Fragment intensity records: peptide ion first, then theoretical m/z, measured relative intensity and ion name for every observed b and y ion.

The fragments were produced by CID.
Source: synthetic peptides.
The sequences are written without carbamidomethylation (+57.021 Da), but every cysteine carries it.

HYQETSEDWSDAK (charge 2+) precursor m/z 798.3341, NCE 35
<pre>
301.130 (59) [b2]
333.177 (10) [y3]
361.161 (1) [y6(2+)]
420.209 (15) [y4]
429.188 (9) [b3]
438.180 (3) [b7(2+)]
469.199 (1) [y8(2+)]
558.231 (23) [b4]
584.244 (1) [y10(2+)]
606.288 (87) [y5]
632.249 (5) [b10(2+)]
648.273 (3) [y11(2+)]
659.278 (15) [b5]
721.315 (35) [y6]
725.281 (14) [b12(2+)]
729.805 (23) [y12(2+)]
746.310 (15) [b6]
850.358 (12) [y7]
875.353 (14) [b7]
937.390 (31) [y8]
990.380 (100) [b8]
1038.438 (48) [y9]
1167.480 (50) [y10]
1176.459 (19) [b9]
1263.491 (8) [b10]
1295.539 (84) [y11]
1378.518 (60) [b11]
1449.555 (23) [b12]
1458.602 (36) [y12]
</pre>

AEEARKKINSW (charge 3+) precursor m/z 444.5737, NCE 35
<pre>
201.087 (18) [b2]
205.097 (16) [y1]
279.138 (1) [b5(2+)]
292.129 (14) [y2]
324.179 (1) [y5(2+)]
330.130 (3) [b3]
343.185 (3) [b6(2+)]
388.227 (2) [y6(2+)]
401.167 (4) [b4]
406.172 (2) [y3]
407.233 (4) [b7(2+)]
463.775 (5) [b8(2+)]
466.277 (2) [y7(2+)]
501.796 (13) [y8(2+)]
519.256 (1) [y4]
520.796 (7) [b9(2+)]
557.268 (39) [b5]
564.312 (78) [b10(2+)]
566.317 (100) [y9(2+)]
630.838 (31) [y10(2+)]
647.351 (1) [y5]
685.363 (2) [b6]
775.446 (1) [y6]
813.458 (1) [b7]
</pre>

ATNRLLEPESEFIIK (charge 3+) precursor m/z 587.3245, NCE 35
<pre>
173.092 (1) [b2]
187.144 (1) [y3(2+)]
260.197 (2) [y2]
278.664 (1) [b5(2+)]
335.206 (5) [b6(2+)]
368.716 (1) [y6(2+)]
373.281 (1) [y3]
399.727 (26) [b7(2+)]
433.237 (1) [y7(2+)]
443.236 (2) [b4]
448.253 (7) [b8(2+)]
481.763 (100) [y8(2+)]
512.775 (7) [b9(2+)]
520.349 (3) [y4]
546.285 (8) [y9(2+)]
556.291 (7) [b10(2+)]
556.320 (7) [b5]
602.827 (1) [y10(2+)]
649.392 (3) [y5]
669.404 (15) [b6]
694.346 (2) [b12(2+)]
736.424 (11) [y6]
737.419 (6) [y12(2+)]
750.888 (4) [b13(2+)]
794.441 (9) [y13(2+)]
798.447 (72) [b7]
807.430 (4) [b14(2+)]
844.965 (1) [y14(2+)]
865.467 (3) [y7]
895.500 (1) [b8]
962.519 (30) [y8]
1024.542 (1) [b9]
1091.562 (4) [y9]
1111.574 (1) [b10]
1204.646 (1) [y10]
1240.617 (1) [b11]
1387.685 (1) [b12]
1500.769 (1) [b13]
</pre>

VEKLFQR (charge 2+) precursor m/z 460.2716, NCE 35
<pre>
175.119 (5) [y1]
229.118 (14) [b2]
303.178 (6) [y2]
346.216 (100) [y5(2+)]
357.213 (7) [b3]
373.216 (1) [b6(2+)]
410.737 (23) [y6(2+)]
450.246 (58) [y3]
470.297 (18) [b4]
563.330 (71) [y4]
617.366 (3) [b5]
691.425 (59) [y5]
745.424 (3) [b6]
820.468 (4) [y6]
</pre>

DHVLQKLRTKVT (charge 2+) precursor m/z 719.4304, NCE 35
<pre>
219.134 (1) [y2]
253.093 (16) [b2]
347.229 (1) [y3]
352.162 (21) [b3]
359.235 (1) [y6(2+)]
361.203 (1) [b6(2+)]
423.282 (1) [y7(2+)]
448.277 (3) [y4]
465.246 (7) [b4]
487.311 (1) [y8(2+)]
495.796 (2) [b8(2+)]
543.853 (2) [y9(2+)]
546.320 (2) [b9(2+)]
593.304 (23) [b5]
593.388 (23) [y10(2+)]
604.378 (12) [y5]
610.367 (63) [b10(2+)]
659.901 (100) [b11(2+)]
661.917 (84) [y11(2+)]
717.462 (1) [y6]
721.399 (1) [b6]
834.483 (4) [b7]
845.557 (12) [y7]
973.615 (14) [y8]
990.584 (7) [b8]
1086.699 (23) [y9]
1091.632 (2) [b9]
1185.768 (7) [y10]
1219.727 (1) [b10]
1318.795 (1) [b11]
</pre>

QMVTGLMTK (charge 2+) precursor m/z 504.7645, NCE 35
<pre>
147.113 (2) [y1]
248.160 (13) [y2]
260.106 (8) [b2]
275.157 (1) [y5(2+)]
325.681 (4) [y6(2+)]
359.175 (18) [b3]
375.215 (28) [y7(2+)]
379.201 (57) [y3]
440.735 (4) [y8(2+)]
460.222 (11) [b4]
492.285 (11) [y4]
517.244 (1) [b5]
549.307 (82) [y5]
630.328 (2) [b6]
650.354 (100) [y6]
749.423 (36) [y7]
761.368 (2) [b7]
862.416 (5) [b8]
880.463 (4) [y8]
</pre>

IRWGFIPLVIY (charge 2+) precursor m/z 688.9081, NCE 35
<pre>
270.192 (2) [b2]
295.165 (18) [y2]
387.227 (1) [b6(2+)]
394.234 (1) [y3]
435.753 (1) [b7(2+)]
456.272 (1) [b3]
492.295 (7) [b8(2+)]
507.318 (1) [y4]
513.293 (1) [b4]
541.829 (100) [b9(2+)]
598.371 (91) [b10(2+)]
604.370 (36) [y5]
660.362 (11) [b5]
717.455 (2) [y6]
773.446 (44) [b6]
864.523 (1) [y7]
870.498 (1) [b7]
921.544 (1) [y8]
983.583 (9) [b8]
1082.651 (58) [b9]
1107.624 (3) [y9]
1195.735 (4) [b10]
1263.725 (1) [y10]
</pre>